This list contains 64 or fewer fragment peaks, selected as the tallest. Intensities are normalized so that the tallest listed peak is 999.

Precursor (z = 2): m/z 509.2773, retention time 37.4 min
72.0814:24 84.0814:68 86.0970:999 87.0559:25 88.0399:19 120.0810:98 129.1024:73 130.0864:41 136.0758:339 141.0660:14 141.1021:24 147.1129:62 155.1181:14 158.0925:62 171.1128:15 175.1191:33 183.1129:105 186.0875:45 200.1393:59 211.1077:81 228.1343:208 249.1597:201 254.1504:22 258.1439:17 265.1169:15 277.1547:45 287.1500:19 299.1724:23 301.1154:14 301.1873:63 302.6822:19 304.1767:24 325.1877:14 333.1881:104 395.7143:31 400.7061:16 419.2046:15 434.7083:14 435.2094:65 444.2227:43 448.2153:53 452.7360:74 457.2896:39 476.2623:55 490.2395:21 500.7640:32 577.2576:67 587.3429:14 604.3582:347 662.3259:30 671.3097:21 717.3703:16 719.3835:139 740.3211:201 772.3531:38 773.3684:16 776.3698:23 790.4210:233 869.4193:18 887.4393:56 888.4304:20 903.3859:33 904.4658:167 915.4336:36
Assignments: y1 +K at 147.1129, y3 +PG at 301.1873, y4 +R at 457.2896, y5 +F at 604.3582, y5^2 at 302.6822, y6 +D at 719.3835, y7 +A at 790.4210, y7^2 at 395.7143, y8 +N at 904.4658, y8^2 at 452.7360, b2 +IN at 228.1343, b3 +A at 299.1724, b6 +DFR at 717.3703, y1-H2O at 129.1024, y1-NH3 at 130.0864, y8-NH3 at 887.4393, y8-NH3^2 at 444.2227, b2-NH3 at 211.1077, a2 at 200.1393, prec-NH3^2 at 500.7640, internal NA-CO at 158.0925, internal NA at 186.0875, internal NAD at 301.1154, internal FR at 304.1767, internal DFR at 419.2046, internal ADFR at 490.2395, immonium K-NH3 at 84.0814, immonium L/I at 86.0970, immonium N at 87.0559, immonium D at 88.0399, immonium F at 120.0810
Peptide: INADFRPGK (firm, 99%)
Mass error: -0.3 ppm
Share of listed intensity explained: 65%
Backbone bonds with an ion: 7 of 8
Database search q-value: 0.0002
Organism: Segatella baroniae
Residues the ladder does not order: P7-G8

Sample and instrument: In terms of species, the sample is from Segatella baroniae B14. Prevotella bryantii B14 was grown anaerobically with or without monensin (ethanol vehicle control) and sampled over 72 h for label-free proteomics. The design compares monensin-treated and control cultures across time points, with triplicate cultures. The sample: strain: B14; material: cells; medium: M2-B. Digested with trypsin. Acquisition: HCD on Q Exactive HF.